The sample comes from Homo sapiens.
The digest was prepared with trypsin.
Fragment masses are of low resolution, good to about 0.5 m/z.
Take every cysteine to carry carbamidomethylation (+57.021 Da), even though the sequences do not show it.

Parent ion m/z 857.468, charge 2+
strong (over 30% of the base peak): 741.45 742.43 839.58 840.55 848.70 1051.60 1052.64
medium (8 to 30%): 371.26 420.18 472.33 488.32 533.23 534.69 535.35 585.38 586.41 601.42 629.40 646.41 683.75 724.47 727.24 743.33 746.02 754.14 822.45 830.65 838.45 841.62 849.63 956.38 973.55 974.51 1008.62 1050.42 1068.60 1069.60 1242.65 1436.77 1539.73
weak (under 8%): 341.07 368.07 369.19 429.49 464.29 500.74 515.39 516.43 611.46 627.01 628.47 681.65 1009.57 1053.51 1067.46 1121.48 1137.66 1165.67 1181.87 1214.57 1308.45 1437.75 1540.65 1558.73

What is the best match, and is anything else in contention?
1. IFSNALPDDLRSPIR: 99%

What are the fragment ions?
[(472.33, "y4"), (515.39, "b5-H2O"), (533.23, "b5"), (611.46, "y5-NH3"), (627.01, "y11²⁺"), (629.40, "b6-NH3"), (646.41, "b6"), (724.47, "y6-NH3"), (741.45, "y6"), (742.43, "y6+i"), (838.45, "y7-H2O"), (840.55, "b8-H2O"), (841.62, "b8-H2O+i"), (848.70, "precursor-H2O²⁺"), (956.38, "b9-NH3"), (973.55, "b9"), (974.51, "b9+i"), (1051.60, "y9-NH3"), (1052.64, "y9-NH3+i"), (1068.60, "y9 or b10-H2O"), (1242.65, "b11"), (1436.77, "y13-NH3"), (1437.75, "y13-NH3+i"), (1539.73, "b14"), (1540.65, "b14+i")]

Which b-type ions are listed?
b5, b6, b9, b11 and b14.

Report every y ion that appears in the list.
y4, y6 and y11.

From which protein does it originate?
Nuclear receptor-binding protein 2 (NRBP2, Q9NSY0), residues 198 to 212.

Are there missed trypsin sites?
1 missed, following R11.